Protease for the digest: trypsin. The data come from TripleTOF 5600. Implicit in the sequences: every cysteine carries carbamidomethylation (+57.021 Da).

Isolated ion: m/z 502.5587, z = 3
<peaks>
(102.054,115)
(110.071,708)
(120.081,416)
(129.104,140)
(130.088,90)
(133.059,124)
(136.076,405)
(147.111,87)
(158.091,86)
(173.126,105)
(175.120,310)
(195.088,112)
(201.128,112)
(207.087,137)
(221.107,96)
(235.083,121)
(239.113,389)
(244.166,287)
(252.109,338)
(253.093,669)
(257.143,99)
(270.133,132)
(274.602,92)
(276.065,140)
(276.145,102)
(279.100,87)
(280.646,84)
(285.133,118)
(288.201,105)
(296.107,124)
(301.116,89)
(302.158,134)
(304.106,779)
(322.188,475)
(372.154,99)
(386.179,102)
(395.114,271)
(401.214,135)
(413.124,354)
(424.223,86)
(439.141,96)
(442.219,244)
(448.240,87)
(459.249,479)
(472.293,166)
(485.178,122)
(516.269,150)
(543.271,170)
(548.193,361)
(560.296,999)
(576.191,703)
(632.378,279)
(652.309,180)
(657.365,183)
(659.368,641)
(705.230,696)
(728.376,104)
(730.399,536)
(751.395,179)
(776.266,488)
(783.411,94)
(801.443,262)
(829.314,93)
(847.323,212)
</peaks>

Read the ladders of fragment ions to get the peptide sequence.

The 3+ precursor ion, m/z 502.5587, has neutral mass 1504.654 Da.

The y-ion series, read from the C-terminus, with a start of 19.018 (water plus a proton):
y1 175.120: +156.102 = R
y2 322.188: +147.068 = F
y3 459.249: +137.061 = H
y4 560.296: +101.047 = T
y5 659.368: +99.072 = V
y6 730.399: +71.031 = A
y7 801.443: +71.044 = A
Gap from the last y ion to MH+: 704.22 = a gap that this step does not resolve

Stepping through the b ions from the N-terminus, beginning from a proton (1.007):
b2 253.093: +252.086 = a gap consistent with D + H
b3 413.124: +160.031 = C(+57.02)
b4 576.191: +163.067 = Y
b5 705.230: +129.039 = E
b6 776.266: +71.036 = A

What the steps support is [252.086]CYEAAVTHFR; they leave the rest open.

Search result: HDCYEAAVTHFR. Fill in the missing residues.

- HD: calculated 252.086, observed 252.086
The peptide's calculated mass is 1504.652 Da.

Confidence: very high, 99%
Marked peaks: 102.054 Imm-E | 110.071 Imm-H | 120.081 Imm-F | 136.076 Imm-Y | 158.091 y(1)-NH3 | 175.120 y(1) | 235.083 b(2)-H2O | 239.113 internal-TH | 253.093 b(2) | 276.065 internal-DC | 280.646 y(4)++ | 285.133 internal-HF | 322.188 y(2) | 395.114 b(3)-H2O | 401.214 y(7)++ | 413.124 b(3) | 442.219 y(3)-NH3 | 459.249 y(3) | 543.271 y(4)-NH3 | 548.193 a(4) | 560.296 y(4) | 576.191 b(4) | 659.368 y(5) | 705.230 b(5) | 730.399 y(6) | 776.266 b(6) | 783.411 y(7)-H2O | 801.443 y(7)